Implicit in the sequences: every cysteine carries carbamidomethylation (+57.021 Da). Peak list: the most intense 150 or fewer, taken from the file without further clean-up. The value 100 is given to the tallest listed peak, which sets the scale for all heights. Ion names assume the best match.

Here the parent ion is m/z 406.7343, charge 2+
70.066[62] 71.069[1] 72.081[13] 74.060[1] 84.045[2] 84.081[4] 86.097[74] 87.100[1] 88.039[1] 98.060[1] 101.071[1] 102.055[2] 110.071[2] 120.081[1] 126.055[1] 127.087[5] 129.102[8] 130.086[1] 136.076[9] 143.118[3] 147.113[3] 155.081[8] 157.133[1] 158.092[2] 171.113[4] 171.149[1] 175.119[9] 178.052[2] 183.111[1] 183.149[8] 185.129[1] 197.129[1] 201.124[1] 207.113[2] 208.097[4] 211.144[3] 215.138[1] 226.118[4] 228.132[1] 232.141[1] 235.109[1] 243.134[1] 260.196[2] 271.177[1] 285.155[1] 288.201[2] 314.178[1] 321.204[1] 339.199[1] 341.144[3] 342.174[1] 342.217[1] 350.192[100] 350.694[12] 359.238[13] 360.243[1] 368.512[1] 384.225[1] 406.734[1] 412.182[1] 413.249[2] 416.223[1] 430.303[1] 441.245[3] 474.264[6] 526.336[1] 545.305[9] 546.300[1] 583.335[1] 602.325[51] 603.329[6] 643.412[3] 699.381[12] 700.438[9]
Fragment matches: imm. P 70.066, imm. P M+1 71.069, imm. L/I 86.097, imm. L/I M+1 87.100, imm. D 88.039, PG-CO internal 127.087, PG internal 155.081, AL-CO internal 157.133, y1-NH3 158.092, y1 175.119, a2 183.149, AL internal 185.129, b2 211.144, PGA internal 226.118, y2-NH3 271.177, y2 288.201, b4 339.199, PGAD internal 341.144, y3-NH3 342.217, y7(2+) 350.192, y7(2+) M+1 350.694, y3 359.238, y3 M+1 360.243, parent(2+) 406.734, PGADA internal 412.182, y4 474.264, y5 545.305, y6 602.325, y6 M+1 603.329, y7 699.381
Proposed sequence: LPGADALR
How sure: 0.99
Calculated monoisotopic mass: 811.4552 Da; Share of listed intensity explained: 80%; From protein: Hydrolase (RAM_06310, A0A9R0NSD6); Residues: 332-339; Precursor neutral mass: 811.454 Da
Probably mixed in: LGGGVAVIK (2+, m/z 407.26): y1 147.113, b2 171.113, b3 228.132, y2 260.196, b4 285.155, b5 384.225, y4 430.303, y7 643.412, y8 700.438

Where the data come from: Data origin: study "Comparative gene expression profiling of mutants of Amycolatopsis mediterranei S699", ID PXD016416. Material from Amycolatopsis mediterranei S699 was analysed. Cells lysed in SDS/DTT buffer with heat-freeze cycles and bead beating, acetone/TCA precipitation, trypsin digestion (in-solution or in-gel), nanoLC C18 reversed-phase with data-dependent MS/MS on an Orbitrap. Proteins were cut into peptides with trypsin. The measurements were made on Q Exactive.